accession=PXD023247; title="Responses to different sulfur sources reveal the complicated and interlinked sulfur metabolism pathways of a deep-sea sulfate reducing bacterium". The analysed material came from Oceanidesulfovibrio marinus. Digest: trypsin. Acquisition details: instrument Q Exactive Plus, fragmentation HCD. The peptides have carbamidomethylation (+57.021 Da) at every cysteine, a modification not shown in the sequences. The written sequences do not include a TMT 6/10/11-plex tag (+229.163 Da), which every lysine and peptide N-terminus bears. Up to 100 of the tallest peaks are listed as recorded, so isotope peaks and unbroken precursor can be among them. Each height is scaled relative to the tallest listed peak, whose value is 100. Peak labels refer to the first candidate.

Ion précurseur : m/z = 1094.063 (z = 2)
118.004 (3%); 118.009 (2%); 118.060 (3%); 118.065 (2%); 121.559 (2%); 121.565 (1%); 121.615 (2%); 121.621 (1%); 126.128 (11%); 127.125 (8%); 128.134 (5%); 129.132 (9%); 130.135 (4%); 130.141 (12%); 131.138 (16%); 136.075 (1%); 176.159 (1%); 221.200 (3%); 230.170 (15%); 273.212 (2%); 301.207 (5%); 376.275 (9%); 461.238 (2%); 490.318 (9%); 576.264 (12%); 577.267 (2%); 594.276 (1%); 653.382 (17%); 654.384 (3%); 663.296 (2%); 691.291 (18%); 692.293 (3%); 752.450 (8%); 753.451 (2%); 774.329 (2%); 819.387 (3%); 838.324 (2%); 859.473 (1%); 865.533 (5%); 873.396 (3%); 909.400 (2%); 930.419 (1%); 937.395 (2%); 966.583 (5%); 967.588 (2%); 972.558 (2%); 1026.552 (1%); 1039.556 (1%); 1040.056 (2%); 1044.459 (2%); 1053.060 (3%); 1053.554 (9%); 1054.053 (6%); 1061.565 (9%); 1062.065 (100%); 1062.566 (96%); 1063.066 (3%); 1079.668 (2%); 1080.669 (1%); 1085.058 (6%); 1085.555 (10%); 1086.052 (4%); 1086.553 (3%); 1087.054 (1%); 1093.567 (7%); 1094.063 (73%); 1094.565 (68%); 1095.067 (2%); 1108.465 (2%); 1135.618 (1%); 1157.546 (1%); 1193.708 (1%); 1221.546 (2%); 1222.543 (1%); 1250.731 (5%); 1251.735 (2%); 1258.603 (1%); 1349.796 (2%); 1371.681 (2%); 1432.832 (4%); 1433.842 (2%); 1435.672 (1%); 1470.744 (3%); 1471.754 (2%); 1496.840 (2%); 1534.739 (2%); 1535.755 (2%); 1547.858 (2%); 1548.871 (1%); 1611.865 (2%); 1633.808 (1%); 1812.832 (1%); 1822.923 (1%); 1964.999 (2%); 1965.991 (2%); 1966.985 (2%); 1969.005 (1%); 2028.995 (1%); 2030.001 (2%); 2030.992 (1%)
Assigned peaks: 376.275: y1 +K, 490.318: y2 +N, 653.382: y3 +Y, 752.450: y4 +V, 865.533: y5 +L, 966.583: y6 +T, 1079.668: y7 +L, 1193.708: y8 +N, 1250.731: y9 +G, 1349.796: y10 +V, 1496.840: y11 +M[Oxidation], 1611.865: y12 +D, 301.207: b1 +A, 461.238: b2 +C, 576.264: b3 +D, 691.291: b4 +D, 838.324: b5 +M[Oxidation], 937.395: b6 +V, 1108.465: b8 +GN, 1221.546: b9 +L, 1435.672: b11 +TL, 1534.739: b12 +V, 1432.832: y11-CH4SO, 1547.858: y12-CH4SO, 1822.923: y14-CH4SO, 774.329: b5-CH4SO, 873.396: b6-CH4SO, 930.419: b7-CH4SO, 1044.459: b8-CH4SO, 1157.546: b9-CH4SO, 1371.681: b11-CH4SO, 1470.744: b12-CH4SO, 1633.808: b13-CH4SO, 273.212: a1, 663.296: a4, 909.400: a6, 1062.065: precursor-CH4SO++, 1085.058: precursor-H2O++, 1085.555: precursor-NH3++, 1094.063: precursor++, 136.075: Y immonium, 230.170: whole tag, 126.128: reporter, 127.125: reporter, 128.134: reporter, 129.132: reporter, 130.135: reporter, 130.141: reporter, 131.138: reporter, 577.267: b3 13C, 654.384: y3 13C, 692.293: b4 13C, 753.451: y4 13C, 967.588: y6 13C, 1062.566: precursor-CH4SO++ 13C, 1063.066: precursor-CH4SO++ 13C2, 1080.669: y7 13C, 1086.052: precursor-NH3++ 13C, 1086.553: precursor-NH3++ 13C2, 1087.054: precursor-NH3++ 13C3, 1094.565: precursor++ 13C, 1095.067: precursor++ 13C2, 1222.543: b9 13C, 1251.735: y9 13C, 1433.842: y11-CH4SO 13C, 1471.754: b12-CH4SO 13C, 1535.755: b12 13C, 1548.871: y12-CH4SO 13C
Proposed sequence: ACDDM[Oxidation]VGNLTLVYNK
Match probability: 99%
Formula: C88[13C]8H157N21[15N]2O30S2; Calculated monoisotopic mass: 2186.1117 Da; Source protein: ATP synthase gamma chain (atpG, A0A6P1ZK43); Protein positions: 259-273; Order taken from the database: none